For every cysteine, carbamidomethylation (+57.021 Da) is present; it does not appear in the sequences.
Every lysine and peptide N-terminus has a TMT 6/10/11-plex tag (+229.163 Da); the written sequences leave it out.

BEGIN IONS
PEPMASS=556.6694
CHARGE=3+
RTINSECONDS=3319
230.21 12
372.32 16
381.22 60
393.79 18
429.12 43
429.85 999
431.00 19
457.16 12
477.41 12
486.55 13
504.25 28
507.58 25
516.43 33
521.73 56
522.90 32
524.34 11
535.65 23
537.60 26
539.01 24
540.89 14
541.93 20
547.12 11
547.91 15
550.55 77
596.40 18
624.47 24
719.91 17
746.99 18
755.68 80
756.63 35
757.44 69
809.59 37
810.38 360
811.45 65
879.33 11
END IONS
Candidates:
#1 KVGN[Deamidated]GEFTK | fairly confident
Formula: C67[13C]12H129N14[15N]3O21; Theoretical neutral mass: 1666.9863 Da; Matched intensity: 62%; Bonds covered: 2 of 8; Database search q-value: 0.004; Species: Mus musculus; Precursor neutral mass: 1666.986 Da
Annotation: b4^2 429.85, y3 624.47, y5 810.38, y5+i 811.45

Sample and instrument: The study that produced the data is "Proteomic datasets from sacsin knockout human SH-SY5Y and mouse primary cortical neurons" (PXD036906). Taxon: Mus musculus. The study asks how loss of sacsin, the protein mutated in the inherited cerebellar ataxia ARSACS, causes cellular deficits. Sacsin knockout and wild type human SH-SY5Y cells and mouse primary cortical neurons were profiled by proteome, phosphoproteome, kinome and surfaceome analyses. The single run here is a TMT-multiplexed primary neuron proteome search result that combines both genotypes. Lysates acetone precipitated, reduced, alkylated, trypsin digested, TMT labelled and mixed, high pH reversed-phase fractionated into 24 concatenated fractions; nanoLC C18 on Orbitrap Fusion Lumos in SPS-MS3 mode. The digesting enzyme was trypsin. Fragmentation was carried out by CID. Fragment m/z values are accurate only to about 0.5.